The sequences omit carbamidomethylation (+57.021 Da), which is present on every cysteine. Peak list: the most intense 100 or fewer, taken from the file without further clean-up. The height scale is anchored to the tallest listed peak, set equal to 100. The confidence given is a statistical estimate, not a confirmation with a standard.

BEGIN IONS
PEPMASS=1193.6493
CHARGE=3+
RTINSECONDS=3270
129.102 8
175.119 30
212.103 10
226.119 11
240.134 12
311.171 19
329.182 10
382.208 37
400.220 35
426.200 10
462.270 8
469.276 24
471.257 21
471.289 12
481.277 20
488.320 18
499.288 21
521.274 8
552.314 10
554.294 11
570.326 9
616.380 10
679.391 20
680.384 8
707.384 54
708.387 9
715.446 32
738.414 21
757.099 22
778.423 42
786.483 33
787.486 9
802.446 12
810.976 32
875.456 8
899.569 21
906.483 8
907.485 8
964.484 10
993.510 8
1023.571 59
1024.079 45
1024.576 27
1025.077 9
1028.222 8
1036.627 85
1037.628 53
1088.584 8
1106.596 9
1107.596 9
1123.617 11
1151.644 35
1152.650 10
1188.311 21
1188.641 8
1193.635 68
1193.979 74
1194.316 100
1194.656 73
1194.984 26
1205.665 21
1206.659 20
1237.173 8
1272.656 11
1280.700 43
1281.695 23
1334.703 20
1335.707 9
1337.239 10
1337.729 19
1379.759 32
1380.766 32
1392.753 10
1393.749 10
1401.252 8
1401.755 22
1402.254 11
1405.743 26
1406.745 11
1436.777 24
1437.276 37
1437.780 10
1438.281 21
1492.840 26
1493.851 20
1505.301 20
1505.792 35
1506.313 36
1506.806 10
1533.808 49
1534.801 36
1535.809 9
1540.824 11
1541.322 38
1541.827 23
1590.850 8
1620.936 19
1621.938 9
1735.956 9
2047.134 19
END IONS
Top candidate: GSLAAVAHAQSLVEAQPNVDKLVEDHLAVQSLIR
Confidence: 99%
Modified residues: none | Elemental formula: C156H260N46O50 | Calculated mass: 3577.9216 Da | Cleavages seen: 26 of 33 | Source protein: 2-oxoglutarate dehydrogenase complex component E1 (OGDH, Q02218) | Location: 102-135 | Taxon: Homo sapiens | Order not shown by the fragments: G1-A4, P17-V19, S31-I33
Peak labels: 1036.627 y9 | 1023.571 y18++ | 707.384 b8 | 1037.628 y9 isotope | 1533.808 b16 | 1024.079 y18++ isotope | 1280.700 y11 | 778.423 b9 | 1541.322 y28++ isotope | 1437.276 y26++ isotope | 382.208 b5-H2O | 1534.801 b16 isotope | 1505.792 y27++ isotope | 1151.644 y10 | 400.220 b5 | 786.483 y7 | 1379.759 y12 | 715.446 y6 | 1380.766 y12 isotope | 810.976 y14++ | 175.119 y1 | 1024.576 y18++ 2nd isotope | 1492.840 y13 | 1405.743 b15 | 1436.777 y26++ | 1541.827 y28++ 2nd isotope | 1281.695 y11 isotope | 1401.755 y25++ isotope | 1205.665 b13 | 899.569 y8 | 1438.281 y26++ 3rd isotope | 738.414 y13-NH3++ | 499.288 b6 | 1334.703 b14 | 481.277 b6-H2O | 679.391 a8 | 1505.301 y27++ | 1493.851 y13 isotope | 1206.659 b13 isotope | 311.171 b4-H2O | 1620.936 y14 | 488.320 y4 | 240.134 b3-H2O | 471.289 y4-NH3 | 554.294 int PNVDK | 226.119 int QP | 1406.745 b15 isotope | 1540.824 y28++ | 1402.254 y25++ 2nd isotope | 426.200 int EAQP | 329.182 b4 | 616.380 y5 | 1437.780 y26++ 2nd isotope | 1337.239 y24++ | 1152.650 y10 isotope | 212.103 int PN | 552.314 b7-H2O | 1392.753 y25-NH3++ | 787.486 y7 isotope | 570.326 b7 | 1335.707 b14 isotope | 1025.077 y18++ 3rd isotope | 1621.938 y14 isotope | 1107.596 b12 isotope | 708.387 b8 isotope | 1735.956 y15 | 1535.809 b16 2nd isotope | 1106.596 b12 | 907.485 b10 isotope | 906.483 b10 | 1088.584 b12-H2O | 993.510 b11 | 1401.252 y25++ | 1237.173 y22++

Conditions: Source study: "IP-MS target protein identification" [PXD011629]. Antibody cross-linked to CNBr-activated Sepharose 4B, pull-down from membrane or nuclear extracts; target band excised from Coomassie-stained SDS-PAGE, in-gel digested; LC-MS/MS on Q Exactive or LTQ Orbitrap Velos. Experimental condition: material: SDS-PAGE gel band of immunoprecipitate; treatment: immunoprecipitation with monoclonal antibody; extract: antibody pull-down, in-gel digest. Proteins were digested with trypsin. The fragmentation method was HCD.